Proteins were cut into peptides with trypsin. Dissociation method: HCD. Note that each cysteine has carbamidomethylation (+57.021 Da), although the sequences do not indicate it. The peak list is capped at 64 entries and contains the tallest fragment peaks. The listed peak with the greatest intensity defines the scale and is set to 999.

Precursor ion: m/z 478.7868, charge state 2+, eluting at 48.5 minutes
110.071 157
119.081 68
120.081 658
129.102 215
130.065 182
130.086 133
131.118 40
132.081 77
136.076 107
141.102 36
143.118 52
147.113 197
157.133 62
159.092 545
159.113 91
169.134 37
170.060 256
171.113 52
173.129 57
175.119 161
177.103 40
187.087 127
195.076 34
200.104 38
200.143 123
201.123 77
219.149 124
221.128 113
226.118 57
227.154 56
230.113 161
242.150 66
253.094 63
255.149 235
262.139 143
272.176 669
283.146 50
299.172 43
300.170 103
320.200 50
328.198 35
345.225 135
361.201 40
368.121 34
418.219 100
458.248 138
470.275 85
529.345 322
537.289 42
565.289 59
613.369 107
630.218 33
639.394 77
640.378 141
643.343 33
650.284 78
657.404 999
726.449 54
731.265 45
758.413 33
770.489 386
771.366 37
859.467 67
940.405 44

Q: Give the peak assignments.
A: 175.12 y1; 345.23 y3; 529.35 y5; 657.40 y6; 770.49 y7; 300.17 b2; 328.20 y3-17; 640.38 y6-17; 272.18 a2; 470.28 precursor-17^2; 143.12 internal IG-28; 171.11 internal IG; 200.10 internal QA; 242.15 internal IQ; 159.09 immonium W

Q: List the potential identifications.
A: WIQAIGLR
Reliability: 0.99
Other contenders: none close

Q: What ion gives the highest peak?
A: The m/z 657.404 peak is y6, meaning the last 6 residues (QAIGLR), charge 1+.

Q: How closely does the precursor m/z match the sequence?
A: The error is -1.3 ppm, given a calculated m/z of 478.7874.